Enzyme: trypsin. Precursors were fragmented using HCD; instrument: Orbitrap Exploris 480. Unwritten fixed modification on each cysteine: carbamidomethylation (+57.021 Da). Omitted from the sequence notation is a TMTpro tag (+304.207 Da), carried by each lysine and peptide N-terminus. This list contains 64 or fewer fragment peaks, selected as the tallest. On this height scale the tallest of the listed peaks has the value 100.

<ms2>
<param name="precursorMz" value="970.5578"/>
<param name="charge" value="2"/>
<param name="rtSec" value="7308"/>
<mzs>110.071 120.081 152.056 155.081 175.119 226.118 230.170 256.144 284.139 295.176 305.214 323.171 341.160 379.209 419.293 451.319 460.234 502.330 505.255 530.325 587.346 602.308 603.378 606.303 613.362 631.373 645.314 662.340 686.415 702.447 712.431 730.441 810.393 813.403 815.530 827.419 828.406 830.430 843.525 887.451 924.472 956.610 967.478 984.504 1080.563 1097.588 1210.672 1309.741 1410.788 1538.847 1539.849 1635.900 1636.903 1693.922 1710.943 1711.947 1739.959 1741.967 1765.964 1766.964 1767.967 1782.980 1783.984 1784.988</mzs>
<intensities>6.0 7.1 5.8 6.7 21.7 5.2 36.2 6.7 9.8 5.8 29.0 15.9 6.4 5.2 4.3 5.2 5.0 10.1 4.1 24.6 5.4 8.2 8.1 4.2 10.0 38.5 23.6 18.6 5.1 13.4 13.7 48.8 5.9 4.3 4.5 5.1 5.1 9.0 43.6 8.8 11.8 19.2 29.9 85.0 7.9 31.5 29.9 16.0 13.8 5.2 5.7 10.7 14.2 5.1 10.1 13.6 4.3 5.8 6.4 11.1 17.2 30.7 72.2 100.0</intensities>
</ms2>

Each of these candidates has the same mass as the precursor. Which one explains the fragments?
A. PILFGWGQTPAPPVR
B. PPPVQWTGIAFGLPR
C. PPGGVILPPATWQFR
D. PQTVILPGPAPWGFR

PQTVILPGPAPWGFR, choice D. Looking at matched b and y ions, we get 3 for A, 3 for B, 5 for C and 16 for D.

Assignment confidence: 99%
Identified fragments: 175.119 y1; 379.209 y3; 662.340 y5; 830.430 y7; 887.451 y8; 984.504 y9; 1097.588 y10; 1210.672 y11; 1309.741 y12; 1410.788 y13; 1538.847 y14; 530.325 b2; 631.373 b3; 730.441 b4; 843.525 b5; 956.610 b6; 645.314 y5-NH3; 813.403 y7-NH3; 967.478 y9-NH3; 1080.563 y10-NH3; 613.362 b3-H2O; 712.431 b4-H2O; 502.330 a2; 603.378 a3; 702.447 a4; 815.530 a5; 155.081 int(PG); 226.118 int(GPA); 256.144 int(PW-CO); 284.139 int(PW); 323.171 int(PGPA); 341.160 int(PWG); 606.303 int(PGPAPW); 120.081 imm F; 305.214 intact tag; 1539.849 y14 isotope